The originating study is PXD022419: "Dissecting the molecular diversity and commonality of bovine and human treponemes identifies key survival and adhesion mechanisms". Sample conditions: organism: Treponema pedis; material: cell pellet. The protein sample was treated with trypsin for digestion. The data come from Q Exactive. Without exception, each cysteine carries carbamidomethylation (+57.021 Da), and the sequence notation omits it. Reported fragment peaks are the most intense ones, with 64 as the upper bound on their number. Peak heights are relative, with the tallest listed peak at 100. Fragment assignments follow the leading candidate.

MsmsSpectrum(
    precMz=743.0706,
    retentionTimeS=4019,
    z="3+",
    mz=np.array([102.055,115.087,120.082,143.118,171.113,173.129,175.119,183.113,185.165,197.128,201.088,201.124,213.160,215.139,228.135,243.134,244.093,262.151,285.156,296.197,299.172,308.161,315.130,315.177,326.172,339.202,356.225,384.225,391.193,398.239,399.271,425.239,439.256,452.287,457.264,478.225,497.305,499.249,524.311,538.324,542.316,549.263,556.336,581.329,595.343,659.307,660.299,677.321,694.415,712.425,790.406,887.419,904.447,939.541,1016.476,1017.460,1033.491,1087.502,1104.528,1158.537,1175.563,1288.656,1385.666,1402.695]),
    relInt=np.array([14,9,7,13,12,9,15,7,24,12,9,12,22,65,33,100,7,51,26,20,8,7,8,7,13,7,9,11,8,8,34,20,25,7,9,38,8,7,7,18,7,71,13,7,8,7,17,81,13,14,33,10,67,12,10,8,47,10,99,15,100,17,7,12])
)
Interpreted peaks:
* 102.06 = immonium E
* 143.12 = internal GI-CO
* 171.11 = internal GI
* 173.13 = internal TV-CO
* 175.12 = y(1)
* 183.11 = internal TV-H2O
* 201.09 = internal AE
* 201.12 = internal TV
* 215.14 = a(2)
* 228.14 = internal IN
* 243.13 = b(2)
* 244.09 = internal EN
* 262.15 = y(2)
* 285.16 = internal GIN
* 299.17 = internal NIA
* 315.13 = internal AEN
* 384.23 = internal VGIN
* 391.19 = y(3)
* 398.24 = internal GINI
* 439.26 = b(4)-H2O
* 457.26 = b(4)
* 478.23 = y(4)
* 538.32 = b(5)-H2O
* 549.26 = y(5)
* 556.34 = b(5)
* 659.31 = y(6)-H2O
* 660.30 = y(6)-NH3
* 677.32 = y(6)
* 694.42 = b(7)-H2O
* 712.43 = b(7)
* 790.41 = y(7)
* 887.42 = y(8)-NH3
* 904.45 = y(8)
* 1033.49 = y(9)
* 1087.50 = y(10)-NH3
* 1104.53 = y(10)
* 1158.54 = y(11)-NH3
* 1175.56 = y(11)
* 1288.66 = y(12)
* 1385.67 = y(13)-NH3
* 1402.70 = y(13)
Top hit: LELTVVGINIAAENLQASESR
Est. probability: 0.99
PTMs: none
Elemental formula: C95H163N27O34
Monoisotopic mass: 2226.1856 Da
Explained intensity: 81%
Cleavages seen: 17 of 20
Neutral mass: 2226.190 Da
Residues the ladder does not order: L1-E2, L3-T4, V6-G7